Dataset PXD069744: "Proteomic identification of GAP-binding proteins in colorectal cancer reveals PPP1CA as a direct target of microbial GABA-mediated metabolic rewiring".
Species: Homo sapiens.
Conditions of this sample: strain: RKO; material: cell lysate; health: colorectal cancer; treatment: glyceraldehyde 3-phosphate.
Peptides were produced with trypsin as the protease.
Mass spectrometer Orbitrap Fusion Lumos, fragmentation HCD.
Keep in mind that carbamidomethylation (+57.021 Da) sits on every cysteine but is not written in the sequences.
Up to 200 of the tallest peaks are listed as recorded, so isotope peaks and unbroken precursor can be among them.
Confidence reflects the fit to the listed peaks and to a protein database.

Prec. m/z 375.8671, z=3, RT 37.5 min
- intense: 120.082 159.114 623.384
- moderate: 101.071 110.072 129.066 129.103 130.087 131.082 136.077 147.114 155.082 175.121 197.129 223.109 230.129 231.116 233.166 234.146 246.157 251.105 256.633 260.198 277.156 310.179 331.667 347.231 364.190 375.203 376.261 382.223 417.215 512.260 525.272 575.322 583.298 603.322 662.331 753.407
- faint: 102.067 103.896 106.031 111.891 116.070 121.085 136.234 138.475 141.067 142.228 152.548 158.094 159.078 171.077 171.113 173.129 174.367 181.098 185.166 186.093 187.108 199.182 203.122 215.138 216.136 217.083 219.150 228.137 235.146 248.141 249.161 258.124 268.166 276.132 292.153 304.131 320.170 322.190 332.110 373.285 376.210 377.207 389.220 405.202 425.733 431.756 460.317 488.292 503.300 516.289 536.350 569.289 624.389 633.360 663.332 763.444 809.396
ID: QFPGLAHEAR
Estimated confidence: secure
PTMs: none; Monoisotopic mass: 1124.5727 Da; Mass error: +6.0 ppm; Neutral mass: 1124.579 Da; Residues the ladder does not order: Q1-F2, G4-L5, H7-E8
What each peak is: 175.121 [y1]; 246.157 [y2]; 512.260 [y4]; 256.633 [y4++]; 583.298 [y5]; 292.153 [y5++]; 753.407 [y7]; 425.733 [y8++]; 276.132 [b2]; 158.094 [y1-NH3]; 417.215 [y8-NH3++]; 258.124 [b2-H2O]; 101.071 [a1]; 248.141 [a2]; 268.166 [int PGL]; 322.190 [int LAH]; 110.072 [imm(H)]; 120.082 [imm(F)]; 121.085 [imm(F) M+1]